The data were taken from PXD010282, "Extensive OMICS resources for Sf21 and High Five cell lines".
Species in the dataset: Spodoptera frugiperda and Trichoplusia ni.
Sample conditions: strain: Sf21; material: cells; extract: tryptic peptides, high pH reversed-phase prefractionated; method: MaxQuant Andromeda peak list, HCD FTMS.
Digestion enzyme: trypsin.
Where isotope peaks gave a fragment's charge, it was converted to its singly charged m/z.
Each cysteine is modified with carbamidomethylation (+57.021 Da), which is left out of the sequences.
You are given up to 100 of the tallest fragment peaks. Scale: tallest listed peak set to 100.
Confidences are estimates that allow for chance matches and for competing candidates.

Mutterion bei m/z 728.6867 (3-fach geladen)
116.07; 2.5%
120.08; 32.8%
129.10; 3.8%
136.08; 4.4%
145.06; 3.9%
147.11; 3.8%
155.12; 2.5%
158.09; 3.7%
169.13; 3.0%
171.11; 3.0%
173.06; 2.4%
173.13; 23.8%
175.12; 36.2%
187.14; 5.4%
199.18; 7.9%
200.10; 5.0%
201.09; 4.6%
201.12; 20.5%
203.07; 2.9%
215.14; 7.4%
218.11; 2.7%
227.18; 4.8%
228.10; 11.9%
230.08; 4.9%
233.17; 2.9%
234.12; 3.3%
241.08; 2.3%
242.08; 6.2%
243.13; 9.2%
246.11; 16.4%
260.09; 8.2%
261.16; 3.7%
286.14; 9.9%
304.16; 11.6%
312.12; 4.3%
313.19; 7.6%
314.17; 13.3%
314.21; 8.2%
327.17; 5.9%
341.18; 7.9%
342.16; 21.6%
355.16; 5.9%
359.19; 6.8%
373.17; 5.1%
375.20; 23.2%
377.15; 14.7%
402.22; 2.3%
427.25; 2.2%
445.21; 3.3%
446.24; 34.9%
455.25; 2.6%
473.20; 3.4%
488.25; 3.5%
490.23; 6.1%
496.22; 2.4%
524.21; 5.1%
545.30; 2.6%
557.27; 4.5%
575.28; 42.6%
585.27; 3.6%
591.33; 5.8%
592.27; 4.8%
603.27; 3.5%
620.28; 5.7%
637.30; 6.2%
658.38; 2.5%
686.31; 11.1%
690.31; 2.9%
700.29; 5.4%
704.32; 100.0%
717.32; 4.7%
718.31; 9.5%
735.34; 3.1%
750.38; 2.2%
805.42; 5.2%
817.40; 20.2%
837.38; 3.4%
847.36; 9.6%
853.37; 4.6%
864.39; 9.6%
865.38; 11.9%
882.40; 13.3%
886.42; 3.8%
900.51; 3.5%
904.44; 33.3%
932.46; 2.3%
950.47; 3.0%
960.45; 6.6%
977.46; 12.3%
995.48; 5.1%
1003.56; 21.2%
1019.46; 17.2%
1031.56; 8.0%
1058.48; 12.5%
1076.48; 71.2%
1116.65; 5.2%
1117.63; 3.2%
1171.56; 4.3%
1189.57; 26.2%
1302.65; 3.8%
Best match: SGTIFDNFLIGDSIEEAAER
ID confidence: very strong, 99%
Also possible: none
Modified residues: none
Chemical formula: C95H146N24O35
Error: +0.0 ppm
Share of listed intensity explained: 76%
Bond coverage: 16 of 19
Organism: Spodoptera frugiperda
Observed mass: 2183.038 Da
Identified fragments: imm F = 120.08; b2 = 145.06; y1-NH3 = 158.09; int(IG) = 171.11; int(GD) = 173.06; int(SI-CO) = 173.13; y1 = 175.12; int(TI-CO) = 187.14; int(LI-CO) = 199.18; int(EA) = 201.09; int(SI) = 201.12; int(DS) = 203.07; int(TI) = 215.14; a3 = 218.11; int(LI) = 227.18; b3-H2O = 228.10; int(DN) = 230.08; int(IF-CO) = 233.17; int(GDS-H2O) = 242.08; int(IE) = 243.13; b3 = 246.11; int(GDS) = 260.09; int(IF) = 261.16; y2 = 304.16; b4-H2O = 341.18; b4 = 359.19; int(IGDS) = 373.17; y3 = 375.20; int(FDN) = 377.15; y4 = 446.24; b5-H2O = 488.25; int(IFDN) = 490.23; int(FDNF) = 524.21; y5-H2O = 557.27; y5 = 575.28; b6-H2O = 603.27; y6-H2O = 686.31; y6 = 704.32; b7-H2O = 717.32; b7-NH3 = 718.31; b7 = 735.34; y7 = 817.40; b8-H2O = 864.39; b8-NH3 = 865.38; b8 = 882.40; y8-H2O = 886.42; y8 = 904.44; b9-H2O = 977.46; b9 = 995.48; y9 = 1019.46; y10-H2O = 1058.48; y10 = 1076.48; y11-H2O = 1171.56; y11 = 1189.57; y12 = 1302.65